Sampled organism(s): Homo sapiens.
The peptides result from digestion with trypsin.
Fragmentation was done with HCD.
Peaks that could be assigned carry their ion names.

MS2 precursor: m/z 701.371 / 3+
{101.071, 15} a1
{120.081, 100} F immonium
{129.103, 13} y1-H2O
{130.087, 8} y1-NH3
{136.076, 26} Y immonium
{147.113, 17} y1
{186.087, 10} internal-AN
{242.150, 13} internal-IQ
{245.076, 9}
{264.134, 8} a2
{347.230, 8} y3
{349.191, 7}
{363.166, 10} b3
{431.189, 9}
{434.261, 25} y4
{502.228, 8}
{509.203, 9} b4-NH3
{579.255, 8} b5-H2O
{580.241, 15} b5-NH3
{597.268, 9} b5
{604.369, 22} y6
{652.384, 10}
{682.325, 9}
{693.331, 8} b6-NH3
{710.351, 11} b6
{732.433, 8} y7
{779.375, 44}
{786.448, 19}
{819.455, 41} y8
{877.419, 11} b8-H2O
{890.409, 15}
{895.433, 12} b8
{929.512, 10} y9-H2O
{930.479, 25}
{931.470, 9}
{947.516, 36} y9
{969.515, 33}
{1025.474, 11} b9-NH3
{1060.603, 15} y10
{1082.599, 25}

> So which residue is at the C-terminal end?
It is lysine (K).

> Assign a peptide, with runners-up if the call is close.
QYAYALANFIQSQGISSLK
Confidence: 99%

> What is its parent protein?
6-phosphofructo-2-kinase/fructose-2,6-bisphosphatase 1 (PFKFB1, P16118), residues 282 to 300.

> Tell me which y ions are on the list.
y1, y3, y4, y6, y7, y8, y9 and y10.

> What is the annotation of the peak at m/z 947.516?
The peak at m/z 947.516 is y9: the last 9 residues (QSQGISSLK), charge 1+.